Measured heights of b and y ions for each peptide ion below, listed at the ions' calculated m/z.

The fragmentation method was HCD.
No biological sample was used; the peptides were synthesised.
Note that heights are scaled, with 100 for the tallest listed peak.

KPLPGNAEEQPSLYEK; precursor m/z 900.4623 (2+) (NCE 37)
(736.388 100) [y6],
(339.239 80) [b3],
(439.219 61) [y3],
(1064.537 57) [b10],
(147.113 39) [y1],
(276.155 39) [y2],
(226.155 38) [b2],
(1461.686 35) [y13],
(936.479 33) [b9],
(731.346 22) [y13^2],
(807.436 20) [b8],
(552.303 19) [y4],
(993.489 13) [y8],
(532.772 12) [b10^2],
(639.335 10) [y5],
(678.393 10) [b7],
(1122.531 10) [y9],
(1193.568 10) [y10],
(1361.706 9) [b13],
(1364.633 8) [y12],
(468.743 7) [b9^2],
(864.446 6) [y7],
(581.299 5) [b11^2],
(607.356 5) [b6],
(1574.770 5) [y14],
(1653.812 4) [b15],
(493.313 3) [b5],
(624.815 3) [b12^2],
(787.888 3) [y14^2],
(1307.611 3) [y11],
(1524.769 3) [b14]

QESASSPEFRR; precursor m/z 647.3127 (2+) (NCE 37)
(175.119 100) [y1],
(258.108 45) [b2],
(518.762 40) [y9^2],
(475.246 14) [y8^2],
(704.384 13) [y5],
(439.728 9) [y7^2],
(791.416 9) [y6],
(396.212 8) [y6^2],
(478.288 8) [y3]

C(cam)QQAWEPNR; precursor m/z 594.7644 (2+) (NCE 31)
(900.432 100) [y7],
(772.374 92) [y6],
(386.215 91) [y3],
(701.337 81) [y5],
(289.096 58) [b2],
(515.257 53) [y4],
(417.155 36) [b3],
(488.192 20) [b4],
(175.119 18) [y1],
(289.162 2) [y2]

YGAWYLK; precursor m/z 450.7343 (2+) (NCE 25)
(737.398 100) [y6],
(680.377 34) [y5],
(221.092 30) [b2],
(609.340 19) [y4],
(423.260 13) [y3],
(147.113 12) [y1],
(260.197 8) [y2],
(292.129 6) [b3],
(478.208 6) [b4],
(340.692 2) [y5^2],
(641.272 2) [b5],
(754.356 2) [b6]

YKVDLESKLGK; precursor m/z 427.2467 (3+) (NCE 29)
(494.787 100) [y9^2],
(532.345 87) [y5],
(558.835 76) [y10^2],
(266.676 53) [y5^2],
(661.388 50) [y6],
(317.218 49) [y3],
(387.740 49) [y7^2],
(445.253 37) [y8^2],
(889.499 37) [y8],
(292.166 35) [b2],
(506.261 34) [b4],
(204.134 31) [y2],
(774.472 31) [y7],
(619.345 18) [b5],
(147.113 13) [y1],
(445.313 13) [y4],
(391.234 12) [b3],
(253.634 7) [b4^2],
(988.567 7) [y9],
(748.388 6) [b6],
(331.198 4) [y6^2],
(223.160 3) [y4^2],
(310.176 3) [b5^2],
(374.697 3) [b6^2],
(567.314 3) [b10^2],
(538.803 1) [b9^2],
(835.420 1) [b7]

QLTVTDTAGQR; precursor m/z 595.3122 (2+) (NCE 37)
(748.358 100) [y7],
(175.119 88) [y1],
(948.474 87) [y9],
(532.284 77) [y5],
(847.427 51) [y8],
(647.311 29) [y6],
(242.150 18) [b2],
(431.236 16) [y4],
(1061.559 11) [y10],
(360.199 9) [y3],
(343.198 6) [b3]